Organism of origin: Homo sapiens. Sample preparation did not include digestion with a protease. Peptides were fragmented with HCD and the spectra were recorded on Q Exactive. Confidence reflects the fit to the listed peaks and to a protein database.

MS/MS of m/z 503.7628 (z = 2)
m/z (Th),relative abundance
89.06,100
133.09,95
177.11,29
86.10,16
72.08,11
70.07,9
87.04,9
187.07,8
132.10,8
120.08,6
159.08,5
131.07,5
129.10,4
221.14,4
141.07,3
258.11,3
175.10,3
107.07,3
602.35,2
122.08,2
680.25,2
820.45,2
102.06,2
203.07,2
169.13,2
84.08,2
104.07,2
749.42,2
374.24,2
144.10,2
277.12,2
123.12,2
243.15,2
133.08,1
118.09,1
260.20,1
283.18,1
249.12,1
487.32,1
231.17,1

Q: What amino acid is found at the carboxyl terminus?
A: L/I = leucine or isoleucine.

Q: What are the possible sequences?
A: {"GEAFDINKL": "very high, 99%"}

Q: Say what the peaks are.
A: imm K-NH3 84.08; imm L/I 86.10; imm E 102.06; imm F 120.08; y1 132.10; a2 159.08; b2 187.07; b3 258.11; y2 260.20; y3 374.24; y4 487.32; y5 602.35; y6 749.42; y7 820.45

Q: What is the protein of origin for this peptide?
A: Gem-associated protein 5 (GEMIN5, Q8TEQ6), residues 517 to 525.

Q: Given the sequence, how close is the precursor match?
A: The theoretical m/z is 503.7638, which gives an error of -2.0 ppm.